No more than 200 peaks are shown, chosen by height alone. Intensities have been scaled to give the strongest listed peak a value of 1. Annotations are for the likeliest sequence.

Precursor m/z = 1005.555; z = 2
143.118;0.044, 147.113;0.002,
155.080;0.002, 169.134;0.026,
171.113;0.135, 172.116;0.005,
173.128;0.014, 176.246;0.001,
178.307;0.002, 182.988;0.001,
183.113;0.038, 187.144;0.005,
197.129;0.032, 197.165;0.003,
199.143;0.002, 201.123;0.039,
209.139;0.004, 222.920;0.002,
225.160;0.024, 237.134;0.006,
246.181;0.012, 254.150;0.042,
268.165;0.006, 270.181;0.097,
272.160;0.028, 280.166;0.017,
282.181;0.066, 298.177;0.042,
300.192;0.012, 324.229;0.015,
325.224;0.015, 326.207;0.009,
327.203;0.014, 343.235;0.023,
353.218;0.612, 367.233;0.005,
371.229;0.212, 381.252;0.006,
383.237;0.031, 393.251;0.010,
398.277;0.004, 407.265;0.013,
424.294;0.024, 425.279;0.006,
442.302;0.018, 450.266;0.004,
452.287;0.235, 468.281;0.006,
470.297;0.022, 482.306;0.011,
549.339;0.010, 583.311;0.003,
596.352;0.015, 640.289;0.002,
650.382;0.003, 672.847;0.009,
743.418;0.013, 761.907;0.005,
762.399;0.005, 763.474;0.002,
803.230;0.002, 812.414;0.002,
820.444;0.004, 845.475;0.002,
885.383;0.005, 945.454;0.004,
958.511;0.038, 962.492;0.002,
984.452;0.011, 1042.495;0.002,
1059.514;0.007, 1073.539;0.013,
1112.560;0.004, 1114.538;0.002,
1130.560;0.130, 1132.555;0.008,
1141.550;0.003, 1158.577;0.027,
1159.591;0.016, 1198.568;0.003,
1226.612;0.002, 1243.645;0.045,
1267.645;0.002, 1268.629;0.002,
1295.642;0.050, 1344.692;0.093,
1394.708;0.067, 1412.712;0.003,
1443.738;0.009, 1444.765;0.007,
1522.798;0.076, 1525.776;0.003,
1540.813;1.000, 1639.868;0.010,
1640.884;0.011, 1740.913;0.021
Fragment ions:
mz,ion
143.118,a2
147.113,y1
169.134,VP-28 internal
171.113,b2
172.116,b2 iso1
173.128,VT-28 internal
183.113,VT-18 internal
197.129,VP internal
199.143,VV internal
201.123,VT internal
209.139,VH-28 internal
237.134,VH internal
246.181,y2
254.150,TIG-18 internal
270.181,b3
272.160,TIG internal
280.166,TVP-18 internal
282.181,VVT-18 internal
298.177,TVP internal
300.192,VVT internal
343.235,a4
353.218,b4-18
371.229,b4
383.237,y3
442.302,a5
452.287,b5-18
468.281,PVTIG internal
470.297,b5
482.306,y4
549.339,b6-18
583.311,PVTIGD internal
596.352,y5
672.847,y12(2+)
743.418,y6
761.907,y14-18(2+)
762.399,y14-17(2+)
820.444,y15(2+)
958.511,y8
1073.539,y9
1130.560,y10
1226.612,y11-17
1243.645,y11
1344.692,y12
1522.798,y14-18
1540.813,y14
1639.868,y15
1640.884,y15 iso1
1740.913,y16
Best candidate: AVVTVPVTIGDNTFNVHVK [secure]
Calculated mass: 2009.0946 Da | Explained intensity: 89% | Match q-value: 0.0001 | Protein's organism: Nitrososphaera viennensis | Neutral mass: 2009.095 Da

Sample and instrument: The sample comes from Nitrososphaera viennensis EN76. The sample: strain: EN76; material: cells; treatment: copper limitation (TETA chelator); time: 13 days; extract: TRIzol protein extract. Peptides were produced with trypsin as the protease. MS instrument: Q Exactive Plus. These are deconvoluted peaks, so an ion of higher charge, the precursor included, can appear at its 1+ m/z.